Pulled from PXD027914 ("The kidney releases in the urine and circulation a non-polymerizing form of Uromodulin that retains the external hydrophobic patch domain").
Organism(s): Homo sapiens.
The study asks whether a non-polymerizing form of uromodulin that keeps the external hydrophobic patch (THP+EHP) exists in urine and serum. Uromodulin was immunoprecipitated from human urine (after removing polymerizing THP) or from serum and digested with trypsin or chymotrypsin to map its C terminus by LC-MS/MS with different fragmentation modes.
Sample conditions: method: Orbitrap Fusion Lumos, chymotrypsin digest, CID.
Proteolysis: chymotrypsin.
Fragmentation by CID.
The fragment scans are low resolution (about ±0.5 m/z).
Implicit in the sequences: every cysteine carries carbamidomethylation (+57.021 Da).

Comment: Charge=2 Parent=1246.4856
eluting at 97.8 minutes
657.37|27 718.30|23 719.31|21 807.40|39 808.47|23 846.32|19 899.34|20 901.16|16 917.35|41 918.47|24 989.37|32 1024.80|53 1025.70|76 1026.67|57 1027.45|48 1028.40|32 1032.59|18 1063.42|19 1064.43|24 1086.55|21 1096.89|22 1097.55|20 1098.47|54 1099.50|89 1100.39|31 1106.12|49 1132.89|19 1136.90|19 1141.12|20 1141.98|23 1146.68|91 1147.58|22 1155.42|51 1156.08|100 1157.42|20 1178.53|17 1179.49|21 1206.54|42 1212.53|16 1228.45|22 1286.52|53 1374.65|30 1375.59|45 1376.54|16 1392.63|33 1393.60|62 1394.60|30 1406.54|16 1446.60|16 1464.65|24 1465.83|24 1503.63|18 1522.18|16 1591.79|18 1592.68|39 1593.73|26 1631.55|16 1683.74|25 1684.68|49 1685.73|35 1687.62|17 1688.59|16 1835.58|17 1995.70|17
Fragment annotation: 989.37: y8, 1206.54: y10, 1406.54: y12, 1835.58: y16, 1995.70: y17, 657.37: b6, 1086.55: b10, 1157.42: b11, 1286.52: b12, 1503.63: b14, 1631.55: b15
Proposed peptide: SAPLQCPDGCAEGCQCDSGFLY
Posterior probability: 90%
PTMs: only the fixed ones
Molecular formula: C101H150N28O38S4
Monoisotopic mass: 2490.9549 Da
Error: +0.7 ppm
Explained intensity: 14%
Backbone bonds with an ion: 7 of 21
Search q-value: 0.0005
Organism: Homo sapiens
Precursor neutral mass: 2490.957 Da